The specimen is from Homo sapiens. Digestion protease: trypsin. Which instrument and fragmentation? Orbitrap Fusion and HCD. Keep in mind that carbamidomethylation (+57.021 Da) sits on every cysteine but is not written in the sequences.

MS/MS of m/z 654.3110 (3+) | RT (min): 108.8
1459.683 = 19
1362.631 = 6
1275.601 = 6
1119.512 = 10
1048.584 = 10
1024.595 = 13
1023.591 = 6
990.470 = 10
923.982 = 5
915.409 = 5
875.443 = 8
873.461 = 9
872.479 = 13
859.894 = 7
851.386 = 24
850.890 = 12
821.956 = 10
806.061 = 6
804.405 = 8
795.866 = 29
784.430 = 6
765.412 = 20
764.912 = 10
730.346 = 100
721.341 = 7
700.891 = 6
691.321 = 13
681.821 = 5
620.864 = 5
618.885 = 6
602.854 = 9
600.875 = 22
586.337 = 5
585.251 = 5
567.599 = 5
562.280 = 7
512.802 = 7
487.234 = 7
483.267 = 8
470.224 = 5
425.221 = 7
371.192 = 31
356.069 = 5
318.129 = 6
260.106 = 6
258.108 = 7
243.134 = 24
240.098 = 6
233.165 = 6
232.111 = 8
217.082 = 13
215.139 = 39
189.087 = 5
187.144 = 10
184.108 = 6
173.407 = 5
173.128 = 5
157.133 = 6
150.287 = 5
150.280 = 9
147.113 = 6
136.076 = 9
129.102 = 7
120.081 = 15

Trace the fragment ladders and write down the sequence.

A precursor at m/z 654.3110 with charge 3+ means a neutral mass of 1959.911 Da.

y series, reading in from the C-terminus, initial value water plus a proton (19.018):
y1 147.113: +128.095 = K
y3 425.221: +278.108 = possibly D + Y, or F + M
y4 562.280: +137.059 = H
y5 691.321: +129.041 = E
y6 804.405: +113.084 = L/I
y7 875.443: +71.038 = A
y8 990.470: +115.027 = D
y9 1119.512: +129.042 = E
y 1275.601: +156.089 = possibly R, or G + V
y 1362.631: +87.030 = S
y 1459.683: +97.052 = P
Remainder from the last y ion to MH+: 501.24 = an unread stretch

b ladder, read from the N-terminal end, beginning with a proton (1.007):
b2 243.134: +242.127 = possibly E + L/I, or K + N
b3 371.192: +128.058 = Q

b 371.192 plus y 1459.683 differs from the neutral mass plus two protons by 131.05 = M

These singly charged ions give only part of the sequence: <gap 242.127>QMPS<gap 156.089>EDALEH<gap 278.108>K. Each L may be isoleucine.

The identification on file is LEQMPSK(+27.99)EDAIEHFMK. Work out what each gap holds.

- LE: calculated 242.127, observed 242.127
- K(+27.99): calculated 156.090, observed 156.089
- FM: calculated 278.109, observed 278.108
The peptide's calculated mass is 1959.907 Da.

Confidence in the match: 0.90
Fragment matches:
120.081: imm. F
129.102: y1-H2O
147.113: y1
215.139: a2
232.111: int(QM-CO)
240.098: int(EQ-H2O)
243.134: b2
258.108: int(EQ)
260.106: int(QM)
371.192: b3
425.221: y3
470.224: int(PSK(+27.99)E)
562.280: y4
585.251: int(PSK(+27.99)ED)
681.821: y11(2+)
691.321: y5
721.341: y12-H2O(2+)
730.346: y12(2+)
795.866: y13(2+)
804.405: y6
850.890: y14-H2O(2+)
851.386: y14-NH3(2+)
859.894: y14(2+)
875.443: y7
915.409: y15-H2O(2+)
990.470: y8
1119.512: y9
1275.601: y10
1362.631: y11
1459.683: y12